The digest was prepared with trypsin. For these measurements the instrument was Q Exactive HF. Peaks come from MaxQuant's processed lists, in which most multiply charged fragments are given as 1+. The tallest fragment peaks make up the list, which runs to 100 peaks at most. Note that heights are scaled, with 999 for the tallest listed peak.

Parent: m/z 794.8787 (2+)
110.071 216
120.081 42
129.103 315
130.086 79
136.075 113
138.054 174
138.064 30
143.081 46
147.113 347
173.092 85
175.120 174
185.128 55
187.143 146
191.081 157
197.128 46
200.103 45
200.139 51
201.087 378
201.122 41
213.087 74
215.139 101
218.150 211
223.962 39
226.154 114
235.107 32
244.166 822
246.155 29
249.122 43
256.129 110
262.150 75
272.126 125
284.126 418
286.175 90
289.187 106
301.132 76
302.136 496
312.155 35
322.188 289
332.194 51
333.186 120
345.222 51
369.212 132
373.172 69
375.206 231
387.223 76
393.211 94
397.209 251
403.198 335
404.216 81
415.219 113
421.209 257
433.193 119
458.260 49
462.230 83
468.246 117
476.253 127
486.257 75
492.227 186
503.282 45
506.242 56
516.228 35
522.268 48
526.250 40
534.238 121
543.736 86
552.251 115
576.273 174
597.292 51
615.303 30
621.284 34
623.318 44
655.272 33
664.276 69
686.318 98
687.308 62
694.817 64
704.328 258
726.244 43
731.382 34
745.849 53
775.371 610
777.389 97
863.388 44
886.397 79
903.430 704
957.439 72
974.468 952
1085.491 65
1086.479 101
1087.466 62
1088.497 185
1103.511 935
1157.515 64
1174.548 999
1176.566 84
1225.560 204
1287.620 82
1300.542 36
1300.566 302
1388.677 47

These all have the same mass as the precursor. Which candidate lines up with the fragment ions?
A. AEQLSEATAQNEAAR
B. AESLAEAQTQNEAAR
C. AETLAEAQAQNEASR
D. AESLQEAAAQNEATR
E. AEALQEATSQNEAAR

AETLAEAQAQNEASR, choice C.

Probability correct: 0.99
Ions assigned: 175.120 -> y1, 262.150 -> y2, 333.186 -> y3, 462.230 -> y4, 576.273 -> y5, 704.328 -> y6, 775.371 -> y7, 903.430 -> y8, 974.468 -> y9, 1103.511 -> y10, 552.251 -> y10++, 1174.548 -> y11, 1287.620 -> y12, 1388.677 -> y13, 201.087 -> b2, 302.136 -> b3, 415.219 -> b4, 486.257 -> b5, 615.303 -> b6, 686.318 -> y6-H2O, 687.308 -> y6-NH3, 886.397 -> y8-NH3, 957.439 -> y9-NH3, 1085.491 -> y10-H2O, 1086.479 -> y10-NH3, 1157.515 -> y11-NH3, 284.126 -> b3-H2O, 397.209 -> b4-H2O, 468.246 -> b5-H2O, 597.292 -> b6-H2O, 173.092 -> a2, 387.223 -> a4, 458.260 -> a5, 185.128 -> internal LA, 187.143 -> internal TL-CO, 197.128 -> internal TL-H2O, 200.103 -> internal AQ, 215.139 -> internal TL, 272.126 -> internal AEA, 286.175 -> internal TLA